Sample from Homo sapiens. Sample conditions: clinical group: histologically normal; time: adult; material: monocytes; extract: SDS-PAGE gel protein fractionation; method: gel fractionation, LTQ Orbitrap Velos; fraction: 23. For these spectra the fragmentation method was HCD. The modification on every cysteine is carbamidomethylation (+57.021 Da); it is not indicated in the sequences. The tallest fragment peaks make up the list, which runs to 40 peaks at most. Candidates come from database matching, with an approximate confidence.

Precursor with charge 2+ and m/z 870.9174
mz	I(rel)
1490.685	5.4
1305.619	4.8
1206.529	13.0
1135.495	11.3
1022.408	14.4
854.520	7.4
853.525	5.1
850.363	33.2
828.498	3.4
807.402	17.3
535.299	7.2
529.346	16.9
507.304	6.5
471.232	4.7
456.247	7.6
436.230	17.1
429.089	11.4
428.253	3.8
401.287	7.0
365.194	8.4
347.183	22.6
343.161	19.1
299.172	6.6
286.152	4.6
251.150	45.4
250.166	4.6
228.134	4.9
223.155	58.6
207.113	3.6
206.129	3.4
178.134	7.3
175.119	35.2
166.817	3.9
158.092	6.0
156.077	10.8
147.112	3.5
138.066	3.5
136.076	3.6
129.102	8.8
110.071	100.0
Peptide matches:
#1 HLNAVALGDGGHYTCR (prob. 99%)
Precursor mass error: +2.3 ppm
Intensity explained: 74%
Backbone bonds with an ion: 8 of 15
Order not shown by the fragments: H1-L2, G8-D9, G10-C15
Fragment annotation: 110.071 -> Imm-H, 136.076 -> Imm-Y, 158.092 -> y(1)-NH3, 175.119 -> y(1), 223.155 -> a(2), 228.134 -> internal LN, 251.150 -> b(2), 299.172 -> internal LNA, 343.161 -> internal LGDG, 347.183 -> b(3)-H2O, 365.194 -> b(3), 436.230 -> b(4), 507.304 -> a(5), 535.299 -> b(5), 850.363 -> y(7), 1022.408 -> y(9), 1135.495 -> y(10), 1206.529 -> y(11), 1490.685 -> y(14)